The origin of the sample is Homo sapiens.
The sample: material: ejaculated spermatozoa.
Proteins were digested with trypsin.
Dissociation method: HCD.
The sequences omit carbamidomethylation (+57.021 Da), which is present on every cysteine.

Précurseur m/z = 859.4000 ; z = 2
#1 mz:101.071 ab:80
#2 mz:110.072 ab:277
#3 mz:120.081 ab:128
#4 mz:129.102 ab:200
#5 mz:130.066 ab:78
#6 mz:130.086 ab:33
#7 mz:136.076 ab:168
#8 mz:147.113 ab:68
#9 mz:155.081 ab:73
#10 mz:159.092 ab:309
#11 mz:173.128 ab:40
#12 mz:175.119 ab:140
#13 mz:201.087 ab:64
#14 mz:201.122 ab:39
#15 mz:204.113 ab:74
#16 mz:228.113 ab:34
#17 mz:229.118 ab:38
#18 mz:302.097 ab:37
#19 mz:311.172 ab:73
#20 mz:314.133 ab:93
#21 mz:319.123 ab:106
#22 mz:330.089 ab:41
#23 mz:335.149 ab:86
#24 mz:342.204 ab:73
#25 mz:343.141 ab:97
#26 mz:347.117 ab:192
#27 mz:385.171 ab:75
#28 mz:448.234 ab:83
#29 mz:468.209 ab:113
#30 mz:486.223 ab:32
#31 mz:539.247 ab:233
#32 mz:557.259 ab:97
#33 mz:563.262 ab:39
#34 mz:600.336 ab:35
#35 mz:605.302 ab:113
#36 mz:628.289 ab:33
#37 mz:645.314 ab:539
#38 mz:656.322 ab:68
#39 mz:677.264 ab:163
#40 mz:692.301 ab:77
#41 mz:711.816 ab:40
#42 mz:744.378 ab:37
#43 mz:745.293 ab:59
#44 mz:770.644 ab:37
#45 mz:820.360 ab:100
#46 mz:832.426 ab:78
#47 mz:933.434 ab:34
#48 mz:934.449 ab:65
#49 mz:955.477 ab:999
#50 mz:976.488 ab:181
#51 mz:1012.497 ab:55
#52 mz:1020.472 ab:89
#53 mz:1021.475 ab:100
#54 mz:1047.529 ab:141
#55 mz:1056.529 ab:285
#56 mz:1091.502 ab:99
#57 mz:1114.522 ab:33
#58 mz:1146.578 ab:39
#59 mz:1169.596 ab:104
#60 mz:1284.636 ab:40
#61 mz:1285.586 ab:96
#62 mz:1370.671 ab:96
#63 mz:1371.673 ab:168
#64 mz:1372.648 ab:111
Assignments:
y8: 955.477
y5: 645.314
imm. W: 159.092
y9: 1056.529
b2: 347.117
y12: 1371.673
y1: 175.119
a2: 319.123
y10: 1169.596
y2: 335.149
int. PNV: 311.172
b6-H2O: 745.293
y11: 1284.636
int. N(deam)L-CO: 201.122
int. N(deam)L: 229.118
y6: 744.378
y5-NH3: 628.289
Best hit: WCSN(deam)LTPNVPNVCR
ID confidence: more likely than not
Competing matches: WCSNLTPNVPNVCR isolated at M+1 (less likely)
The 1 Da shift has two readings: isotope or deamidation.
Taxon: Homo sapiens